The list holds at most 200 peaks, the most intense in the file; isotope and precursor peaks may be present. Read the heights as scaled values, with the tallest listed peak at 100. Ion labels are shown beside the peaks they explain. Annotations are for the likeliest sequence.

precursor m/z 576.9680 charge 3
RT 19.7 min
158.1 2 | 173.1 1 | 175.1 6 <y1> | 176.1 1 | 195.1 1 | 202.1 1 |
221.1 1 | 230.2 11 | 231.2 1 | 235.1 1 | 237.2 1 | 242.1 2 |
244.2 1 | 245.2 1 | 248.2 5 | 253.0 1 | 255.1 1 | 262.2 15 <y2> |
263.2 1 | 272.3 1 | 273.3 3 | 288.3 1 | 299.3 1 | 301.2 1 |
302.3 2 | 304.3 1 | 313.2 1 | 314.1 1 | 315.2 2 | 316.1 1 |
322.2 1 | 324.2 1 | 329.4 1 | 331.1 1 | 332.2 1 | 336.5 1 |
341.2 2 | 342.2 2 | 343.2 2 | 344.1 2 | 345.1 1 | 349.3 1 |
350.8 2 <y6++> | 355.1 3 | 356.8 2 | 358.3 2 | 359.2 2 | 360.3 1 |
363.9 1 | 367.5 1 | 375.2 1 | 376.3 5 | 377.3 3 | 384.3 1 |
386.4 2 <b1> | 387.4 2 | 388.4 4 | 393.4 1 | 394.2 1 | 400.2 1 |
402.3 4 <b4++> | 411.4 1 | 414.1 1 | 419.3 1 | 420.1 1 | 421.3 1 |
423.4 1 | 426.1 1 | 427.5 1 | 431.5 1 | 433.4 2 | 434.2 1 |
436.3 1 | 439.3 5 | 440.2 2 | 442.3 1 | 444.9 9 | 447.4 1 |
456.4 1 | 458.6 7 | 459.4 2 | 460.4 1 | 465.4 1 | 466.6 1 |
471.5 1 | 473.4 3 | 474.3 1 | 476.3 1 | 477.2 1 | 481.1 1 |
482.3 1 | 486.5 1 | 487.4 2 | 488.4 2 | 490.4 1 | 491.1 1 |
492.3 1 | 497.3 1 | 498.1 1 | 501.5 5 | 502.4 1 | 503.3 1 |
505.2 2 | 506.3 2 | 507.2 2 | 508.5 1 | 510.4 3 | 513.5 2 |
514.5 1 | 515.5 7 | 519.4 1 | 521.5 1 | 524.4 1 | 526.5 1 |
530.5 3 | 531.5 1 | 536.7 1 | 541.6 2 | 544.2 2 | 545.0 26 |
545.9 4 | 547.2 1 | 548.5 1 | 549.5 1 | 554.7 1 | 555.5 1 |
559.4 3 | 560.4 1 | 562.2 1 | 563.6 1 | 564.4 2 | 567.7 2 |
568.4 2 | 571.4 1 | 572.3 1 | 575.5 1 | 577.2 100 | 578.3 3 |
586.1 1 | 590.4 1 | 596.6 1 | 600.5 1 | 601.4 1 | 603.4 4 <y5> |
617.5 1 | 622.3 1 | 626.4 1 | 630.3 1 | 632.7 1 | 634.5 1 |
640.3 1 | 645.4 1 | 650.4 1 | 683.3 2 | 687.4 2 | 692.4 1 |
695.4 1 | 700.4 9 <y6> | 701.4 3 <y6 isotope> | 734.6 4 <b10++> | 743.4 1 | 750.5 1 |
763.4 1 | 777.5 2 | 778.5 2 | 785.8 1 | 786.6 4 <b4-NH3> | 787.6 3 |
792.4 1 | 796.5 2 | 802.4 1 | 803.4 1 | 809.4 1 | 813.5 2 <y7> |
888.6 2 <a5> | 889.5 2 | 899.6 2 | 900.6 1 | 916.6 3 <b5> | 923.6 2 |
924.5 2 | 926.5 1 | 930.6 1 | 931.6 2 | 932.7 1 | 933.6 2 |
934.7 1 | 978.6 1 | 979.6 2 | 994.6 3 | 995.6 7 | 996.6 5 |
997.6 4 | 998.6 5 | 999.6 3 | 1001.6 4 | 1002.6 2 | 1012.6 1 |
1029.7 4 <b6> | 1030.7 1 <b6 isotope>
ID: [TMT6plex]-REQC[Carbamidomethyl]LLPPEDSR, probability 99%
Modified residues: a TMT 6/10/11-plex tag on the N-terminus and carbamidomethylation on C4; Monoisotopic mass: 1727.8828 Da; Intensity explained: 13%; Organism: Homo sapiens; Measured neutral mass: 1727.882 Da

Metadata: The sample was obtained from Homo sapiens. Digestion of the proteins employed trypsin. Fragment spectra were generated by HCD and measured on Orbitrap Fusion. MS2 resolution: low (0.5 m/z tolerance).